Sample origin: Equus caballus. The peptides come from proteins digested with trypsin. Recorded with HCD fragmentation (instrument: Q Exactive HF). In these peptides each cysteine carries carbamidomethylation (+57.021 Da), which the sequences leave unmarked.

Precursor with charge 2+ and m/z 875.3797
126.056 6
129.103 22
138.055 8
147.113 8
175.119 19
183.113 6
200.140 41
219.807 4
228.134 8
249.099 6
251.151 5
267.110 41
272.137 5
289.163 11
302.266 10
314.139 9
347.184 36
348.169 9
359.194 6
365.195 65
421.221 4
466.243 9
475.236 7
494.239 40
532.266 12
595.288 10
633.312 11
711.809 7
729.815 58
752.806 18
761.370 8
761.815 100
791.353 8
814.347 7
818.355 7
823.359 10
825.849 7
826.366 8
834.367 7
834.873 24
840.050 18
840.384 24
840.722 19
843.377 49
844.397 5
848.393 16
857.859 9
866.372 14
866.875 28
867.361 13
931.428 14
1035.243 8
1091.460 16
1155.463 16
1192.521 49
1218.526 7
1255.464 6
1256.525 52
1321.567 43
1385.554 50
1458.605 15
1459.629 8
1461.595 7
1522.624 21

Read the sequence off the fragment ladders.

The neutral mass of the precursor (m/z 875.3797, 2+) is 1748.745 Da.

y-ion ladder, read starting at the C-terminus, from H2O plus a proton (19.018):
y1 175.119: +156.101 = R
y2 289.163: +114.044 = N
y3 475.236: +186.073 = W
y4 532.266: +57.030 = G
y5 633.312: +101.046 = T
y6 761.370: +128.058 = Q
y7 848.393: +87.023 = S
y9 1155.463: +307.070 = a gap consistent with C(+57.02) + M(+15.99)
y10 1256.525: +101.062 = T
y11 1385.554: +129.029 = E
y12 1522.624: +137.070 = H
Gap from the last y ion to MH+: 227.13 = a gap consistent with A + R, or L/I + N, or Q + V

b series, reading in from the N-terminus, initial value a proton (1.007):
b2 228.134: +227.127 = a gap consistent with A + R, or L/I + N, or Q + V
b3 365.195: +137.061 = H
b4 494.239: +129.044 = E
b5 595.288: +101.049 = T
b(n) 1461.595: +866.307 = unidentified residues
Going from the last b ion to the whole peptide (MH+ minus water): 270.15 = a gap consistent with N + R

Reading, N- to C-terminus: {227.127}HET{307.070}SQTGWNR (unresolved stretches are given as masses).

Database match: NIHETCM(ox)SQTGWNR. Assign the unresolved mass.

227.127 = NI (calculated 227.127)
307.070 = C(cam)M(ox) (calculated 307.066)
Calculated mass 1748.736 Da; observed 1748.745 Da.

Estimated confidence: 99%
Marked peaks:
* 761.815 = y12++
* 365.195 = b3+
* 729.815 = y12-CH4SO++
* 1256.525 = y10+
* 1385.554 = y11+
* 1192.521 = y10-CH4SO+
* 843.377 = precursor-CH4SO++
* 1321.567 = y11-CH4SO+
* 200.140 = a2+
* 267.110 = HE internal
* 494.239 = b4+
* 347.184 = b3-H2O+
* 866.875 = precursor-NH3++
* 1522.624 = y12+
* 175.119 = y1+
* 752.806 = y12-H2O++
* 848.393 = y7+
* 1155.463 = y9+
* 866.372 = precursor-H2O++
* 532.266 = y4+
* 289.163 = y2+
* 633.312 = y5+
* 595.288 = b5+
* 348.169 = b3-NH3+
* 466.243 = a4+
* 761.370 = y6+
* 228.134 = b2+
* 475.236 = y3+
* 1461.595 = b12+
* 818.355 = y13++
* 249.099 = HE-H2O internal
* 251.151 = IH internal
* 272.137 = y2-NH3+